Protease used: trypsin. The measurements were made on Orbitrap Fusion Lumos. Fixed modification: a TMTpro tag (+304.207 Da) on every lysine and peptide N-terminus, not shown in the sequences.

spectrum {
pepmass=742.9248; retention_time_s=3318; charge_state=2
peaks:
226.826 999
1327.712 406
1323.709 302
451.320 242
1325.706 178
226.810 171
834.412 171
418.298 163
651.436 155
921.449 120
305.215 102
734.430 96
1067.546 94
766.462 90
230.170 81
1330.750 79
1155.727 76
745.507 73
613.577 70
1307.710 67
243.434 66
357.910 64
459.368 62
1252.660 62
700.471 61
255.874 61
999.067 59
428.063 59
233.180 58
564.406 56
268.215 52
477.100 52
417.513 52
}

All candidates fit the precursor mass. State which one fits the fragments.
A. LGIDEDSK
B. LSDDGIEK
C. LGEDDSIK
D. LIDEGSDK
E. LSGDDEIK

LGEDDSIK, listed as C. Matched b and y ions per candidate: 3 for A, 3 for B, 8 for C, 3 for D and 5 for E.

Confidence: 99%
Peak assignments: 305.215: tag ion, 418.298: b1, 451.320: y1, 564.406: y2, 651.436: y3, 766.462: y4, 834.412: b5, 921.449: b6, 1067.546: y7